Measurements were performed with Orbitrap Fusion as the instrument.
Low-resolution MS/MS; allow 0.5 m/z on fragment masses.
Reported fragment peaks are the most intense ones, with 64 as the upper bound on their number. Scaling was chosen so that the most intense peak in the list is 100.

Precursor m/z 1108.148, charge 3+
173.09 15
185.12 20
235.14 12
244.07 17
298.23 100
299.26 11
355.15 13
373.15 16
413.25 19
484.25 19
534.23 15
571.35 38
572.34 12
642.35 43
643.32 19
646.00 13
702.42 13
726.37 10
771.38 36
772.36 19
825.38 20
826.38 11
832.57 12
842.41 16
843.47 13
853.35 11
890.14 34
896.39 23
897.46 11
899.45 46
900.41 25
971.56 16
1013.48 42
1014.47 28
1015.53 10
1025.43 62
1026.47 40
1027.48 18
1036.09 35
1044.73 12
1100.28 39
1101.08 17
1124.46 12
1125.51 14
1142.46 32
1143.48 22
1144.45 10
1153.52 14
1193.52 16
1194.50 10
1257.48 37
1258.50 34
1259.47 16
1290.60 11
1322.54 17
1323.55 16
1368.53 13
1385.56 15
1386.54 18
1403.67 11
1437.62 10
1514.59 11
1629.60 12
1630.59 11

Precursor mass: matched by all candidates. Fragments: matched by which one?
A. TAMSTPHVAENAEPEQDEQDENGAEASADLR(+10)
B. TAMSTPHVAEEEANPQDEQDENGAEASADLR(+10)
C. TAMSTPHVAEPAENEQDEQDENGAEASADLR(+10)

C - TAMSTPHVAEPAENEQDEQDENGAEASADLR(+10).

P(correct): 99%
Peak labels:
  173.09 b2
  185.12 y1
  298.23 y2
  373.15 b4-H2O
  413.25 y3
  484.25 y4
  571.35 y5
  572.34 y5 iso1
  642.35 y6
  643.32 y6 iso1
  726.37 b7
  771.38 y7
  772.36 y7 iso1
  825.38 b8
  826.38 b8 iso1
  842.41 y8
  896.39 b9
  897.46 b9 iso1
  899.45 y9
  900.41 y9 iso1
  1013.48 y10
  1014.47 y10 iso1
  1025.43 b10
  1026.47 b10 iso1
  1124.46 y11-H2O
  1125.51 y11-NH3
  1142.46 y11
  1143.48 y11 iso1
  1193.52 b12
  1194.50 b12 iso1
  1257.48 y12
  1258.50 y12 iso1
  1322.54 b13
  1323.55 b13 iso1
  1368.53 y13-NH3
  1385.56 y13
  1514.59 y14
  1629.60 y15
  1630.59 y15 iso1